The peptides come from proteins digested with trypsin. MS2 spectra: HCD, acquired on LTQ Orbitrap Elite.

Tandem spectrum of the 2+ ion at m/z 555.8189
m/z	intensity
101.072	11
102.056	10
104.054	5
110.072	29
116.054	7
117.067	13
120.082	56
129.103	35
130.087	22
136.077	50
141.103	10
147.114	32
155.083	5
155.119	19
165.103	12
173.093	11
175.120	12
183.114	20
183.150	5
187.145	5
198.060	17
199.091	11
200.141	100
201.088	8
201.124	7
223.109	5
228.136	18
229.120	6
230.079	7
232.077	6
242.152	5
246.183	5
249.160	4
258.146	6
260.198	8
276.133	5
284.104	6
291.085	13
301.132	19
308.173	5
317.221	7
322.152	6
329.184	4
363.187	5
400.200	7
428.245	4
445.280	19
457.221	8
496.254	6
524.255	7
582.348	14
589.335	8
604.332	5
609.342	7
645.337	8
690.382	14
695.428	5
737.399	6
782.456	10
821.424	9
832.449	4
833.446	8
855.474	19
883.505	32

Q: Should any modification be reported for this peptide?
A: No modification to report.

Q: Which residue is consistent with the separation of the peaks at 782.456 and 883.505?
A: The gap amounts to 101.049; the matching residue is threonine (T) at residue mass 101.048.

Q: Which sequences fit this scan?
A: NITSLHGLQK (99%)

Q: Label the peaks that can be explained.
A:
- 200.141: a2
- 129.103: y1-18
- 883.505: y8
- 147.114: y1
- 110.072: imm(H)
- 130.087: y1-17
- 445.280: y4
- 228.136: b2
- 101.072: imm(Q)
- 782.456: y7
- 258.146: y2-17
- 308.173: internal LHG
- 695.428: y6
- 329.184: b3

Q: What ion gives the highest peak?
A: m/z 200.141: a2, the first 2 residues (NI), charge 1+, minus CO.

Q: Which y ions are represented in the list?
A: y1, y4, y6, y7 and y8.

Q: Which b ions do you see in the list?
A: b2 and b3.